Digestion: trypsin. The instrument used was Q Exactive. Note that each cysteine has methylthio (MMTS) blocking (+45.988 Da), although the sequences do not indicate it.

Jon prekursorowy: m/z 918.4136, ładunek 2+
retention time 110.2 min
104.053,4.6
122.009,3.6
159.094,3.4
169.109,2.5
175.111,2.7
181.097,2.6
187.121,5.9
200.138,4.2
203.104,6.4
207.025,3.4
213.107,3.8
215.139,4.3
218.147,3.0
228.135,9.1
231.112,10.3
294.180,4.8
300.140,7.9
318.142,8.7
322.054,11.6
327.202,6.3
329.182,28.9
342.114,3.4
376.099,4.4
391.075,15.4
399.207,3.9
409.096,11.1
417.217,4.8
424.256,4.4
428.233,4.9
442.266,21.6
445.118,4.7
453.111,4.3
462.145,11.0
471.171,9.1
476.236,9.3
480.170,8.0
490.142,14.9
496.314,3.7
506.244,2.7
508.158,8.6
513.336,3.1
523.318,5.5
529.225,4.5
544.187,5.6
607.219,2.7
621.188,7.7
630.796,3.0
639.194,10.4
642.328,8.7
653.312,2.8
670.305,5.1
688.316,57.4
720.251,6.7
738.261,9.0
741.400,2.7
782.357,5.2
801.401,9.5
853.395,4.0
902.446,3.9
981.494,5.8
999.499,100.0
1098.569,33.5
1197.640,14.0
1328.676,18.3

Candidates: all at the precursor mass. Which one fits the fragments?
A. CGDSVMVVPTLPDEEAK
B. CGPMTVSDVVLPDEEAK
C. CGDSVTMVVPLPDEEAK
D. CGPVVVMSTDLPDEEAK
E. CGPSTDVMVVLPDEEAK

(A)

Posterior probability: 0.99
Peak identities: 999.499 is y9; 688.316 is y6; 1098.569 is y10; 329.182 is y3-H2O; 1328.676 is y12; 391.075 is b4-H2O; 490.142 is b5-H2O; 1197.640 is y11; 322.054 is b3; 639.194 is b6; 801.401 is y7; 476.236 is y4; 471.171 is PDEE internal; 738.261 is b7; 508.158 is b5; 621.188 is b6-H2O; 720.251 is b7-H2O; 981.494 is y9-H2O; 670.305 is y6-H2O; 417.217 is SVMV internal; 104.053 is immonium M; 215.139 is TL internal; 200.138 is y2-H2O; 902.446 is y8; 122.009 is a1; 207.025 is b2; 218.147 is y2; 653.312 is PTLPDE internal